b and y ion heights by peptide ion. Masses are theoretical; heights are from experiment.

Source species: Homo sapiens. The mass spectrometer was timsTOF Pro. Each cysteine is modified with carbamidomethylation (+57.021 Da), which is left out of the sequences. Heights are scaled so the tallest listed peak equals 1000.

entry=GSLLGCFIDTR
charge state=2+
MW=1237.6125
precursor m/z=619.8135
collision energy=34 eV
MZ	intensity	Ion
276.167	325	y2
504.278	415	y4
651.346	294	y5
811.377	31	y6
868.398	1000	y7
981.482	253	y8
1094.566	201	y9
1181.598	516	y10
END

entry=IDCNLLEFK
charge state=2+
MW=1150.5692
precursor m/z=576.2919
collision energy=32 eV
MZ	intensity	Ion
294.181	596	y2
423.224	551	y3
503.192	875	b4
536.308	794	y4
616.276	463	b5
649.392	963	y5
729.360	1000	b6
763.435	735	y6
923.466	177	y7
1038.492	809	y8
END

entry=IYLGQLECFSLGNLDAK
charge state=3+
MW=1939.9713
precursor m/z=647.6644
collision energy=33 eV
MZ	intensity	Ion
447.260	800	b4
560.304	573	y5
575.319	700	b5
617.325	882	y6
688.403	1000	b6
730.409	736	y7
817.441	664	y8
817.445	545	b7
964.510	273	y9
977.476	764	b8
1124.541	646	y10
END

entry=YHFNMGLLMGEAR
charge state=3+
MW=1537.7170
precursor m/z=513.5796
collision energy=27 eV
MZ	intensity	Ion
301.130	388	b2
375.199	522	y3
432.220	817	y4
448.198	308	b3
562.241	982	b4
563.261	1000	y5
676.345	826	y6
693.281	496	b5
750.303	504	b6
789.429	183	y7
846.450	245	y8
863.387	857	b7
976.471	219	b8
977.491	581	y9
1107.511	241	b9
END